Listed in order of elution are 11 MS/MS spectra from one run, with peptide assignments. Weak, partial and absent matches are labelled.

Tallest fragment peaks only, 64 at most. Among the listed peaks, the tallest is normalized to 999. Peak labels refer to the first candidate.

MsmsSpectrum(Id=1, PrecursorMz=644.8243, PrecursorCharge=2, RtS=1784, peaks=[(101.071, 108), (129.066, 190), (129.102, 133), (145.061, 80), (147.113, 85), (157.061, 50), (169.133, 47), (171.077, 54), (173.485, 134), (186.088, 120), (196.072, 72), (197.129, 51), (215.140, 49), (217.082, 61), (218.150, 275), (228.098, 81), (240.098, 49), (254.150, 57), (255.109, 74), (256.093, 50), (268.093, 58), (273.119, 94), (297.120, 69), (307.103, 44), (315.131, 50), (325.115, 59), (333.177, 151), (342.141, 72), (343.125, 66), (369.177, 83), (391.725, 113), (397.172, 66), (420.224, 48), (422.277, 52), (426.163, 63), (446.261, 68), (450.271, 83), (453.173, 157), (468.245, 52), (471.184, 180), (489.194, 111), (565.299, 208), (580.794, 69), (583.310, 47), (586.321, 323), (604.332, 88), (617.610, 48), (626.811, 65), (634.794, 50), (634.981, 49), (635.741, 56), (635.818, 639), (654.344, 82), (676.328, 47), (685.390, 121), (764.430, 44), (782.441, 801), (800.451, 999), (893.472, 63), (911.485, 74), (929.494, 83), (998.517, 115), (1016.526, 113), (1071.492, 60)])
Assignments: no ion series assigned
Candidates: unidentified

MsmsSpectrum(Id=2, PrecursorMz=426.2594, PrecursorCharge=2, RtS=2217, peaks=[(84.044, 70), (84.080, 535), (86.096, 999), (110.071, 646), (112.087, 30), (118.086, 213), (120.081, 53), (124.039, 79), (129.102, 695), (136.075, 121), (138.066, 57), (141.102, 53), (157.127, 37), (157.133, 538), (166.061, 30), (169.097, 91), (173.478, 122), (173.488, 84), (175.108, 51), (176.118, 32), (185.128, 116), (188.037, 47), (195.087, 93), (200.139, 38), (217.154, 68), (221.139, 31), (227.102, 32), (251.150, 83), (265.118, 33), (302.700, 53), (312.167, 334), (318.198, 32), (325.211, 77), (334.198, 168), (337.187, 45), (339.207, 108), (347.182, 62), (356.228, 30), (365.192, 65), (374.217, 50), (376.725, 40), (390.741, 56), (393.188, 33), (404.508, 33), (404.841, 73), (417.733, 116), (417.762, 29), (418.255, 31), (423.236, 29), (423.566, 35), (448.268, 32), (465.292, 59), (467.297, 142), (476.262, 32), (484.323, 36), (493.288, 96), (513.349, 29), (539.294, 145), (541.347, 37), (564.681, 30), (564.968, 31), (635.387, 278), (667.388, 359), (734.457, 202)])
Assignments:
118.09: y1
175.11: y2
312.17: y3
539.29: y5
667.39: y6
334.20: y6^2+
390.74: y7^2+
185.13: b2
339.21: b6^2+
157.13: a2
195.09: int(HG)
251.15: int(IH)
356.23: int(IKN)
365.19: int(NIH)
493.29: int(KNIH)
84.08: immonium K-17
86.10: immonium L/I
110.07: immonium H
Candidates:
  AIKNIHGV [90%]
Formula: C38H66N12O10; Share of listed intensity explained: 57%; Backbone bonds with an ion: 6 of 7; Order not fixed by the main ion series: N4-I5

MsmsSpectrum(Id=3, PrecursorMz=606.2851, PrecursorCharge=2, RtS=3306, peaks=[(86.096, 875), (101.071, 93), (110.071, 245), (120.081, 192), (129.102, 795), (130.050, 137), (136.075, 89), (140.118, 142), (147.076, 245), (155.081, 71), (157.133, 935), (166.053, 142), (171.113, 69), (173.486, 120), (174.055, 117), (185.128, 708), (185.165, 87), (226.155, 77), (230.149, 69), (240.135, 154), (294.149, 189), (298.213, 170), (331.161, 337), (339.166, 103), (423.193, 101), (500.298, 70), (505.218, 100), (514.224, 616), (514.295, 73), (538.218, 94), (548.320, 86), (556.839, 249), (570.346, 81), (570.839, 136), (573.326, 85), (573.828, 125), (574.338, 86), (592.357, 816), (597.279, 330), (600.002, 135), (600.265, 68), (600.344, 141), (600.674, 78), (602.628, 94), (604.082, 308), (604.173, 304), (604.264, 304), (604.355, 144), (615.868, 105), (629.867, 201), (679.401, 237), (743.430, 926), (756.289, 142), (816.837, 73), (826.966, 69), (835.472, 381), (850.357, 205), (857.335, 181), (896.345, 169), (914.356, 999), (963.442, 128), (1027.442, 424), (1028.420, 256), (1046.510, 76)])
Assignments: no ion series assigned
Candidates: not identified

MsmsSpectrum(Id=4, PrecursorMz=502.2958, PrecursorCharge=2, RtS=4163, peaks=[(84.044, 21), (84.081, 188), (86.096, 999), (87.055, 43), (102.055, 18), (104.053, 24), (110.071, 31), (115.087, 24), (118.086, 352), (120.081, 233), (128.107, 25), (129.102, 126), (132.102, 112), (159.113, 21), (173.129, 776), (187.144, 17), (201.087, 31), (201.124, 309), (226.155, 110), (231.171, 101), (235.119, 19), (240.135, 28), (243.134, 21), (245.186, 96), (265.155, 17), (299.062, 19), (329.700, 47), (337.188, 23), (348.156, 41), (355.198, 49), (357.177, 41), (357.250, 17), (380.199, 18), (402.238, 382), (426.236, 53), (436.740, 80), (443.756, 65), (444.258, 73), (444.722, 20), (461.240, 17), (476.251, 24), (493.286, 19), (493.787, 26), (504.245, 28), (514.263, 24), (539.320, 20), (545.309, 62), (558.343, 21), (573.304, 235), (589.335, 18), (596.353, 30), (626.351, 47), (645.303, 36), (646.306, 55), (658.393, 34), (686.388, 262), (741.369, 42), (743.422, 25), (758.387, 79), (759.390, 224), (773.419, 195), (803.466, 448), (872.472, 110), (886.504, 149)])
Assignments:
118.09: y1
231.17: y2
803.47: y7
402.24: y7^2+
201.12: b2
626.35: b6
773.42: b7
886.50: b8
443.76: b8^2+
173.13: a2
493.29: precursor-18^2+
201.09: int(EA)
226.16: int(PK)
337.19: int(PKE-18)
348.16: int(EAF)
355.20: int(PKE)
426.24: int(PKEA)
461.24: int(EAFL)
476.25: int(KEAF)
573.30: int(PKEAF)
686.39: int(PKEAFL)
84.04: immonium E-18
84.08: immonium K-17
86.10: immonium L/I
102.06: immonium E
120.08: immonium F
444.26: b8^2+ 13C
Candidates:
  SLPKEAFLV [65%]
  anything else [35%]

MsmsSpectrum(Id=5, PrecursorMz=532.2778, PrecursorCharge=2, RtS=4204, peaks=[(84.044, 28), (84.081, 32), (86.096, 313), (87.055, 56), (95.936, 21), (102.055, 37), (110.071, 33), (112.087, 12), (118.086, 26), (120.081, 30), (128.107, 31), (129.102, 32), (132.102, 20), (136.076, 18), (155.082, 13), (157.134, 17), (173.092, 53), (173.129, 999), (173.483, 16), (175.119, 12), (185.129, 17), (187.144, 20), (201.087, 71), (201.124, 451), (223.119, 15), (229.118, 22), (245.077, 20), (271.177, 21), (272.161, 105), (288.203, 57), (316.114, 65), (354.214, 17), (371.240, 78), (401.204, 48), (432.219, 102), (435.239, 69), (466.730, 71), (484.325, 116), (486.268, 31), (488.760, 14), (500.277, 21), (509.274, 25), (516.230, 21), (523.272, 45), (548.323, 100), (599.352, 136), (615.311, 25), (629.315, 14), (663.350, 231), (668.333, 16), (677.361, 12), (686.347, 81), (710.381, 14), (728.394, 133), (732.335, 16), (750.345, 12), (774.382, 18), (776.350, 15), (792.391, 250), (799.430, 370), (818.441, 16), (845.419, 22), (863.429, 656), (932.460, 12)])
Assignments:
132.10: y1
435.24: y3
548.32: y4
677.36: y5
792.39: y6
863.43: y7
432.22: y7^2+
201.12: b2
272.16: b3
516.23: b5
629.32: b6
932.46: b8
466.73: b8^2+
371.24: y3-64
484.33: y4-64
728.39: y6-64
774.38: y6-18
799.43: y7-64
845.42: y7-18
173.13: a2
500.28: precursor-64^2+
523.27: precursor-18^2+
155.08: int(TA-18)
173.09: int(TA)
245.08: int(DE)
316.11: int(ADE)
84.04: immonium E-18
86.10: immonium L/I
102.06: immonium E
112.09: immonium R-17
Candidates:
  VTADELRM(+15.99)I [85%]
  VTADELM(+15.99)RI [10%]
The peaks leave doubt about the order of one residue pair.
Formula: C44H78N12O16S; Share of listed intensity explained: 77%; Backbone bonds with an ion: 6 of 8; Order not fixed by the main ion series: V1-T2, R7-M8

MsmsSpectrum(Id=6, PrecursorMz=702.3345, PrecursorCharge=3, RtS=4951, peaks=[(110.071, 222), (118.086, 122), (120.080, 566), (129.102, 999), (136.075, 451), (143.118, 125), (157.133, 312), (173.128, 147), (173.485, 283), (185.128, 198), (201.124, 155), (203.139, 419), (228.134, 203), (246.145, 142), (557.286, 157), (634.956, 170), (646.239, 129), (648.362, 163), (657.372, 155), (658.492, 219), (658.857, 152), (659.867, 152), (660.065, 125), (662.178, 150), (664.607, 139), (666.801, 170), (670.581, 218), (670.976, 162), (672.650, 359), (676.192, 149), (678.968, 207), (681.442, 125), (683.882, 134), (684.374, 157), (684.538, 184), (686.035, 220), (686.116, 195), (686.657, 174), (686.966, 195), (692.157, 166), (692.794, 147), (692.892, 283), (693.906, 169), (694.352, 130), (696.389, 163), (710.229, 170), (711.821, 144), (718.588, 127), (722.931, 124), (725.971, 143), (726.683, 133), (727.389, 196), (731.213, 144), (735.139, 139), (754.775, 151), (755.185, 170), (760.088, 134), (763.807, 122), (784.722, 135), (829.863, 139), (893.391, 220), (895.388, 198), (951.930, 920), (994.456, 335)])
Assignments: no ion series assigned
Candidates: no confident match

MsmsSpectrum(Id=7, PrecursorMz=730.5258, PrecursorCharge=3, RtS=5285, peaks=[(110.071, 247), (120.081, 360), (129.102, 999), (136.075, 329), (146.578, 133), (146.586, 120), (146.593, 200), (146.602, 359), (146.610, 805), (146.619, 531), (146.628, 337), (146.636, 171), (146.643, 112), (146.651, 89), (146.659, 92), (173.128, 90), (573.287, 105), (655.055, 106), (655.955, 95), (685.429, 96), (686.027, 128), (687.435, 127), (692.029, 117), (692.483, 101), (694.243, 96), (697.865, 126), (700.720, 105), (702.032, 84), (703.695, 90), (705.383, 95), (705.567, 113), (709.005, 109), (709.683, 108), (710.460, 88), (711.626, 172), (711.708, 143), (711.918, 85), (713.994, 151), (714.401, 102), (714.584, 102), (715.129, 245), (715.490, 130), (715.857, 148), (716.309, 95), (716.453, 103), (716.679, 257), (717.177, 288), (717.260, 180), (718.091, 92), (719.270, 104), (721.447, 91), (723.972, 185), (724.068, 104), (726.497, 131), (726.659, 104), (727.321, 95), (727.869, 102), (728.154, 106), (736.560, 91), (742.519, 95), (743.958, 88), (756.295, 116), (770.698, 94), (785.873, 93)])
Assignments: no ion series assigned
Candidates: unassigned

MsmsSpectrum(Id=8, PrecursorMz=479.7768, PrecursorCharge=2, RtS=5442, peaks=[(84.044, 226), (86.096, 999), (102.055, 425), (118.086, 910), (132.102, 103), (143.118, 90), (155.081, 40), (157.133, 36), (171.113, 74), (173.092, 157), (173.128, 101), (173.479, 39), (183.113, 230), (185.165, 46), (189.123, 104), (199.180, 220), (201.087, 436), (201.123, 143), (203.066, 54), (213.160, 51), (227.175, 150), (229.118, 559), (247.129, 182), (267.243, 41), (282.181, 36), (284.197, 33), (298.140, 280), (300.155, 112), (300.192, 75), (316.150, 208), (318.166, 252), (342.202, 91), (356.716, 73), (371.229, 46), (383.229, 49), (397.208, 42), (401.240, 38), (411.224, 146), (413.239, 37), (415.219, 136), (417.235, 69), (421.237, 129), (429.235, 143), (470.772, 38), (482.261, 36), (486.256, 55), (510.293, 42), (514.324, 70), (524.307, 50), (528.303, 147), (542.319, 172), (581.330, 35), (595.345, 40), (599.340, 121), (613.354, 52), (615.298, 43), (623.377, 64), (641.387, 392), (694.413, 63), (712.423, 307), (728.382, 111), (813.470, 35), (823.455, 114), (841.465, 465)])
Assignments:
118.09: y1
247.13: y2
318.17: y3
417.24: y4
227.18: b2
342.20: b3
429.24: b4
542.32: b5
641.39: b6
712.42: b7
841.47: b8
229.12: y2-18
300.16: y3-18
599.34: y6-18
411.22: b4-18
524.31: b5-18
623.38: b6-18
694.41: b7-18
823.46: b8-18
199.18: a2
401.24: a4
514.32: a5
813.47: a8
470.77: precursor-18^2+
143.12: int(VA-28)
171.11: int(VA)
173.09: int(AE-28)
173.13: int(SL-28)
183.11: int(SL-18)
185.17: int(LV-28)
201.09: int(AE)
201.12: int(SL)
203.07: int(DS)
213.16: int(LV)
282.18: int(SLV-18)
284.20: int(LVA)
298.14: int(LDS-18)
300.19: int(SLV)
316.15: int(LDS)
371.23: int(SLVA)
413.24: int(LVAE)
415.22: int(DSLV)
84.04: immonium E-18
86.10: immonium L/I
102.06: immonium E
Candidates:
  ILDSLVAEV [99%]
Formula: C43H75N9O15; Share of listed intensity explained: 88%; Backbone bonds with an ion: 7 of 8; Order not fixed by the main ion series: none

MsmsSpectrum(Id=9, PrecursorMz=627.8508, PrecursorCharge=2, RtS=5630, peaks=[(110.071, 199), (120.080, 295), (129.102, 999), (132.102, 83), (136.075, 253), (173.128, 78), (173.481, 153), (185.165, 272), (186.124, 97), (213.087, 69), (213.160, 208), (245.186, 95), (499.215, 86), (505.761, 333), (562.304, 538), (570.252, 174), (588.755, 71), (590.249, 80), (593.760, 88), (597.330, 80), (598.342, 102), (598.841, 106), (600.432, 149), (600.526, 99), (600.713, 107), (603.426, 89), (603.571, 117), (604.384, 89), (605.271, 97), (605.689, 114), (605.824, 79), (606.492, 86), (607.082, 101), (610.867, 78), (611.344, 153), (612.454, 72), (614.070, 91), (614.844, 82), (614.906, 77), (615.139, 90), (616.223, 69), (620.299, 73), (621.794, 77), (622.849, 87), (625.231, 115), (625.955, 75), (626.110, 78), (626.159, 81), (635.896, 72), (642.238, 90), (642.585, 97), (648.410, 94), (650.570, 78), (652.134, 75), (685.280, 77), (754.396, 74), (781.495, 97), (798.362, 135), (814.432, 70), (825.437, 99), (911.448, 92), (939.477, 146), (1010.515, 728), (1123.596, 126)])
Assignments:
132.10: y1
245.19: y2
814.43: y8
213.16: b2
754.40: b7
825.44: b8
939.48: b9
1010.52: b10
1123.60: b11
911.45: y9-18
185.17: a2
499.22: int(PDTAN)
570.25: int(PDTANA)
Candidates:
  VILDPDTANAIL [98%]
Formula: C56H95N13O19; Share of listed intensity explained: 25%; Backbone bonds with an ion: 7 of 11; Order not fixed by the main ion series: V1-I2, L3-D4, P5-T7

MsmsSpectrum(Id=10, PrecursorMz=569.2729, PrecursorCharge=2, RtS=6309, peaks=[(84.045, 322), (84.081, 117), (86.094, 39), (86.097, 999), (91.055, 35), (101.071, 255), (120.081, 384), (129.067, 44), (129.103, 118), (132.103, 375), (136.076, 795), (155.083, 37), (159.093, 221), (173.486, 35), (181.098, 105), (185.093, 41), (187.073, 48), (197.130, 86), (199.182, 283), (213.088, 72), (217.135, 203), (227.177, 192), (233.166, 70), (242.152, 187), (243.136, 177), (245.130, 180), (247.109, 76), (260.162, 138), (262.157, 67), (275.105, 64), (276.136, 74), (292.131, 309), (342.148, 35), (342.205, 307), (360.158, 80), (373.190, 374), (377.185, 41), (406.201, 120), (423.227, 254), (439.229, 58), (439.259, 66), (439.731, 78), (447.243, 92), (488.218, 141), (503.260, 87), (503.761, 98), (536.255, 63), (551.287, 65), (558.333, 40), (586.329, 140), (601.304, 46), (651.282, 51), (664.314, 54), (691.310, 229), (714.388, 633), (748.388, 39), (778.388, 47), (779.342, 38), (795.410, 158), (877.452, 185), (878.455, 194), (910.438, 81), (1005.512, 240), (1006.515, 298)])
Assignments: no ion series assigned
Candidates: unidentified

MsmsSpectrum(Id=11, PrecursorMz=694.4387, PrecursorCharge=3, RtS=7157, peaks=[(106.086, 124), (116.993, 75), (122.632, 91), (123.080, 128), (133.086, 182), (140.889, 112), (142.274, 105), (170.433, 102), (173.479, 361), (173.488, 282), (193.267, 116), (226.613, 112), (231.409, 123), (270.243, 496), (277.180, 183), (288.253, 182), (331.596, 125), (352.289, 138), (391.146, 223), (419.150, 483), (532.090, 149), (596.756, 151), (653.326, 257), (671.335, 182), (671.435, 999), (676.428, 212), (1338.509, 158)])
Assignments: no ion series assigned
Candidates: unassigned

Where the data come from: The origin of the sample is Homo sapiens. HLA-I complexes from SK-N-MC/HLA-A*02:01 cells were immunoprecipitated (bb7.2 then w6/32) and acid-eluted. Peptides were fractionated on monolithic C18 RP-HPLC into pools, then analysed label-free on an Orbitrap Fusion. Sample conditions: run type: fraction series; strain: SK-N-MC expressing HLA-A*02:01; material: cells; health: Ewing sarcoma; treatment: interferon gamma; dose: 100 IU/mL; time: 24 h; extract: HLA class I peptides (bb7.2 immunoprecipitation); fraction: 5. Proteolytic digestion was not part of the sample preparation. Measured on Orbitrap Fusion (HCD).